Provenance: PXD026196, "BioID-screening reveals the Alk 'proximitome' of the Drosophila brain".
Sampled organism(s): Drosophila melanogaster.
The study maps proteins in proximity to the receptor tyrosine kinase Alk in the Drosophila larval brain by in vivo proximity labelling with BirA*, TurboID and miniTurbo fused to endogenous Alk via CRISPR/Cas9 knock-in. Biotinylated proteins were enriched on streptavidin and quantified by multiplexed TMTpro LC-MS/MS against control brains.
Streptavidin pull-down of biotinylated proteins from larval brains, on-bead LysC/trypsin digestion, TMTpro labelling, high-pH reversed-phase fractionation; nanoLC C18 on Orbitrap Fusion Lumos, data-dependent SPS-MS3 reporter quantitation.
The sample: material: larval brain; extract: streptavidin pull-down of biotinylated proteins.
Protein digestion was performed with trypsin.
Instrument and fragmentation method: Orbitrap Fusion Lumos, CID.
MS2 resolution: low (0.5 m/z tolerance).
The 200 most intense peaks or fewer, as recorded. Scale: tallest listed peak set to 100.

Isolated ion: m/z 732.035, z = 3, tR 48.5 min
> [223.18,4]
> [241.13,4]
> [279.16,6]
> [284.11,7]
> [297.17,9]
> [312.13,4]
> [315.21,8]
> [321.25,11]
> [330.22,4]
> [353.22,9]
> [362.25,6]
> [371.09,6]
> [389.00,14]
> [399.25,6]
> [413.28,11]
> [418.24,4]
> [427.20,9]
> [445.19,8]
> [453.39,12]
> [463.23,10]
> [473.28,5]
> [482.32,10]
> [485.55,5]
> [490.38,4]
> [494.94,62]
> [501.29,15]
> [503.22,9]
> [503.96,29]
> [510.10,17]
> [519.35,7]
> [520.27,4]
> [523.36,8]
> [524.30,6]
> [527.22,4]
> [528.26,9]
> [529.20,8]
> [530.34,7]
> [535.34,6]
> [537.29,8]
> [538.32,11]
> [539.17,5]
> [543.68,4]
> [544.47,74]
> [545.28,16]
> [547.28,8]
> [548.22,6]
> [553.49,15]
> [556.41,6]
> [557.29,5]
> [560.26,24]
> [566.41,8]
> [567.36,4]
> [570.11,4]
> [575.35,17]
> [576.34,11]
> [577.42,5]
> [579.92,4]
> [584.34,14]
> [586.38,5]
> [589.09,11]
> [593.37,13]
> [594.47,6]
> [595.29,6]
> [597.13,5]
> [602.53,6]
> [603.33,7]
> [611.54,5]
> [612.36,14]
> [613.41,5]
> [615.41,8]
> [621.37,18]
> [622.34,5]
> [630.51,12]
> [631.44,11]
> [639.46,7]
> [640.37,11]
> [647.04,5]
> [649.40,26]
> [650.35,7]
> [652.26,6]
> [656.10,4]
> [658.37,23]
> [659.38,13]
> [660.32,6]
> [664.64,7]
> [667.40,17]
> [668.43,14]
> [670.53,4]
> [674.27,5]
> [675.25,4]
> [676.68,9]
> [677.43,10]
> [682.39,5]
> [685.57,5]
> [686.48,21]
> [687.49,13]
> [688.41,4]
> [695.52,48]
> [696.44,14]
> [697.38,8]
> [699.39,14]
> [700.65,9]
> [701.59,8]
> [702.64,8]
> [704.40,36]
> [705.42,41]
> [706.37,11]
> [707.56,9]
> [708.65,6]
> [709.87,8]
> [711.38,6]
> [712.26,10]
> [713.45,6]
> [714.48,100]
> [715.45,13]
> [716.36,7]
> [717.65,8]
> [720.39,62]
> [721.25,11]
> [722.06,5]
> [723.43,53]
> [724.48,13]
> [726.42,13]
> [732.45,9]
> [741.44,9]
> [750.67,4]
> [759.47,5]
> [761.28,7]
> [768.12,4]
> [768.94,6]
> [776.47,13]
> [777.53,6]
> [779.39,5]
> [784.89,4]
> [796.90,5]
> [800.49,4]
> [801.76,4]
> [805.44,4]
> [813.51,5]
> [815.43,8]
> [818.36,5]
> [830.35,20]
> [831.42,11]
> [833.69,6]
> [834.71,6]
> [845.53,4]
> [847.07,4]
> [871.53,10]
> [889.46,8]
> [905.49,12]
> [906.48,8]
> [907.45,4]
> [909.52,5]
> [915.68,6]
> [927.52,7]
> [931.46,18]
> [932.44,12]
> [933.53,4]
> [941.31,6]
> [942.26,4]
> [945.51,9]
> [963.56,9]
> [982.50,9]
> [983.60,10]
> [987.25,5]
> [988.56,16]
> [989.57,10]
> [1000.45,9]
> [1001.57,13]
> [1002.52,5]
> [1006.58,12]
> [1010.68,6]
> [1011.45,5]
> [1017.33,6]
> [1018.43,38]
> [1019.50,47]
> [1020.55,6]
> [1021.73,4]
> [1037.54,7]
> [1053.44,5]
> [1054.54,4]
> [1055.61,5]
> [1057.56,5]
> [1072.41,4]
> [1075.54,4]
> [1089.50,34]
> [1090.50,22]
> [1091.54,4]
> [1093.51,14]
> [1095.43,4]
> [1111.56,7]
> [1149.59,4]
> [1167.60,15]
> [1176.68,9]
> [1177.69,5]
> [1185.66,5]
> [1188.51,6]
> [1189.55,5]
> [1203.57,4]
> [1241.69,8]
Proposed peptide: (tmtpro)-GTLEAETVASTTNSDTHR (0.99)
Elemental formula: C83[13C]7H149N25[15N]2O36; Calculated mass: 2193.0834 Da; Explained intensity: 18%; Bonds covered: 14 of 17; Protein: Midkine and pleiotrophin 2, isoform D (miple2, M9PDI0); Protein's organism: Drosophila melanogaster; Neutral mass: 2193.083 Da; Order taken from the database: L3-E4, T12-N13, H17-R18
Interpreted peaks:
705.42  b4
1018.43  y9
1089.50  y10
1090.50  y10 M+1
830.35  y7
931.46  y8
988.56  b7-18
776.47  b5
932.44  y8 M+1
905.49  b6
1006.58  b7
413.28  y3
706.37  b4 M+1
589.09  b9^2+
831.42  y7 M+1
677.43  a4
712.26  y6-17
989.57  b7-18 M+1
463.23  b2
1176.68  b9
528.26  y4
906.48  b6 M+1
615.41  y5
1188.51  y11
362.25  b1
713.45  y6-17 M+1
777.53  b5 M+1
1177.69  b9 M+1
1189.55  y11 M+1
312.13  y2